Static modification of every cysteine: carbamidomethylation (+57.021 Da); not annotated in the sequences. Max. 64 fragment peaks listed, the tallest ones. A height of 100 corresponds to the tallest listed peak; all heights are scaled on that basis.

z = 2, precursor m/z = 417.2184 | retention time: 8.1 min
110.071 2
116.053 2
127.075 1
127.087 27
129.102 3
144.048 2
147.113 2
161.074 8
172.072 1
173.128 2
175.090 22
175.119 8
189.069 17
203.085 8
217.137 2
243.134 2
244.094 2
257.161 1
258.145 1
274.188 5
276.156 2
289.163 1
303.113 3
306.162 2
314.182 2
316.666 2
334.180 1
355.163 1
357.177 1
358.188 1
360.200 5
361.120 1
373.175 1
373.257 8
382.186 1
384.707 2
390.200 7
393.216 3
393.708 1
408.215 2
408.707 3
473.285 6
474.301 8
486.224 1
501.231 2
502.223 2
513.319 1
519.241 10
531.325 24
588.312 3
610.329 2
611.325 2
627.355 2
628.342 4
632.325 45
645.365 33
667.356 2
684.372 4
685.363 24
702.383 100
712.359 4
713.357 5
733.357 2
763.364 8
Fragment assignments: 175.119 -> y(1) +R | 274.188 -> y(2) +V | 373.257 -> y(3) +V | 474.301 -> y(4) +T | 531.325 -> y(5) +G | 645.365 -> y(6) +N | 702.383 -> y(7) +G | 189.069 -> b(2) +MG | 303.113 -> b(3) +N | 257.161 -> y(2)-NH3 | 513.319 -> y(5)-H2O | 627.355 -> y(6)-H2O | 628.342 -> y(6)-NH3 | 314.182 -> y(6)-H2O(2+) | 685.363 -> y(7)-NH3 | 161.074 -> a(2) | 408.215 -> precursor-H2O(2+) | 408.707 -> precursor-NH3(2+) | 172.072 -> internal-GN | 258.145 -> internal-GTV
Top hit: MGNGTVVR (almost certain)
Elemental formula: C33H60N12O11S; Mass error: -0.3 ppm; Explained intensity: 55%; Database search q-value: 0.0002; Protein: Galectin-4 (LGALS4, P56470); Measured neutral mass: 832.422 Da; Order taken from the database: none

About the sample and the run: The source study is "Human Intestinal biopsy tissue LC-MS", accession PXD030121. Biological source: Homo sapiens. Experimental condition: material: colon biopsy tissue; clinical group: severe ulcerative colitis; treatment: none (no infliximab history). Proteins were cut into peptides with trypsin. Data were collected with HCD fragmentation on Orbitrap Exploris 480.